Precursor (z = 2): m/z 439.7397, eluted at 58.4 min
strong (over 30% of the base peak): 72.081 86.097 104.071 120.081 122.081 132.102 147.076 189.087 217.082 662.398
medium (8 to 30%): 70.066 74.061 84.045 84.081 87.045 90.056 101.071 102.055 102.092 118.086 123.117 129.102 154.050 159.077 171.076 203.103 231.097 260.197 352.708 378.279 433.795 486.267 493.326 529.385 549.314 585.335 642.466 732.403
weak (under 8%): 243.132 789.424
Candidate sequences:
- SEIRVFGA | 0.99
Chemical formula: C39H63N11O12 | Monoisotopic mass: 877.4658 Da | Explained intensity: 57% | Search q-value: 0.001 | Protein match: Nuclear pore membrane glycoprotein 210 (NUP210, Q8TEM1) | Position in protein: 1707-1714
Assigned peaks: 72.081 -> immonium V | 84.045 -> immonium E-18 | 86.097 -> immonium L/I | 90.056 -> y(1) | 102.055 -> immonium E | 120.081 -> immonium F | 147.076 -> y(2) | 189.087 -> a(2) | 217.082 -> b(2) | 243.132 -> int. EI | 486.267 -> b(4) | 549.314 -> y(5) | 585.335 -> b(5) | 662.398 -> y(6) | 732.403 -> b(6) | 789.424 -> b(7)

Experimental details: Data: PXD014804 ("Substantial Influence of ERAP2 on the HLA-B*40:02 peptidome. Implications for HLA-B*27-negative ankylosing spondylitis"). Sampled organism(s): Homo sapiens. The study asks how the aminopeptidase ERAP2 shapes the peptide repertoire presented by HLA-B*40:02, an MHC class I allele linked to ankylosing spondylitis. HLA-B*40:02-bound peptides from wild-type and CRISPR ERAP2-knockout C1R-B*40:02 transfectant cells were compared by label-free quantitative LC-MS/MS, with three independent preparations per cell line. Recorded for this sample: strain: HMy2.C1R transfected with HLA-B*40:02; material: B lymphoblastoid cells; extract: HLA class I-bound peptides (W6/32 immunoaffinity, acid elution). Sample preparation did not include digestion with a protease. Note that the data were acquired on Q Exactive with HCD fragmentation.